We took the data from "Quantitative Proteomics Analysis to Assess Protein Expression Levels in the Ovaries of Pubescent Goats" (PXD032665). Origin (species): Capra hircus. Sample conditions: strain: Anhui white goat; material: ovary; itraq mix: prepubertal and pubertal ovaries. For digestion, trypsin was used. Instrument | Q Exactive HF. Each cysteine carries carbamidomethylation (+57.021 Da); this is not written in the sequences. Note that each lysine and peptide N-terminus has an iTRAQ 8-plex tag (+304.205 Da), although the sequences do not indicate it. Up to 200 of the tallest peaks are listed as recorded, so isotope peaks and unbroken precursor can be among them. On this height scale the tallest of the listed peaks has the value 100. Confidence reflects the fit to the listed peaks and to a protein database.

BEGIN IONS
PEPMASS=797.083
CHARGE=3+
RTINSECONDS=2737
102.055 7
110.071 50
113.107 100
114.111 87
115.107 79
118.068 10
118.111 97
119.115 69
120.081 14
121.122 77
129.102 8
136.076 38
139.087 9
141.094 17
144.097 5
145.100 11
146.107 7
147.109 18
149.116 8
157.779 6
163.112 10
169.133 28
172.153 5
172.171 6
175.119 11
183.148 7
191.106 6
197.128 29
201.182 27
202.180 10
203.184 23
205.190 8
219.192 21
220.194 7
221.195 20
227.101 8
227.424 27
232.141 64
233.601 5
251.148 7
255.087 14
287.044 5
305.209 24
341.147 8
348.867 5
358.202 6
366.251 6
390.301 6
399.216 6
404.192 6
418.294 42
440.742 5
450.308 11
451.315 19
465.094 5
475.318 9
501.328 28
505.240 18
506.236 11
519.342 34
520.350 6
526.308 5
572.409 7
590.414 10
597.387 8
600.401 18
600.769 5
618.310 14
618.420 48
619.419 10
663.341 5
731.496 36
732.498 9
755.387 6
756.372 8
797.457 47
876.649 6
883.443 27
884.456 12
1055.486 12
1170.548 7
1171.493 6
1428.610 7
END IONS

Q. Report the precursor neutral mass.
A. 2388.227 Da, obtained as 3 × (m/z − 1.00728).

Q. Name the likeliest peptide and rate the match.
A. ITVIPVYEDGDGAHLTGN[+0.9840]GR
Conf.: 0.98

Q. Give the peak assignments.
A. 175.119 (y1) | 232.141 (y2) | 404.192 (y4) | 505.240 (y5) | 618.310 (y6) | 755.387 (y7) | 883.443 (y9) | 1055.486 (y11) | 418.294 (b1) | 519.342 (b2) | 618.420 (b3) | 731.496 (b4) | 501.328 (b2-H2O) | 600.401 (b3-H2O) | 390.301 (a1) | 590.414 (a3) | 169.133 (internal PV-CO) | 197.128 (internal PV) | 251.148 (internal HL) | 102.055 (immonium E) | 110.071 (immonium H) | 136.076 (immonium Y) | 113.107 (reporter) | 114.111 (reporter) | 115.107 (reporter) | 118.111 (reporter) | 119.115 (reporter) | 121.122 (reporter) | 520.350 (b2+i) | 619.419 (b3+i) | 732.498 (b4+i)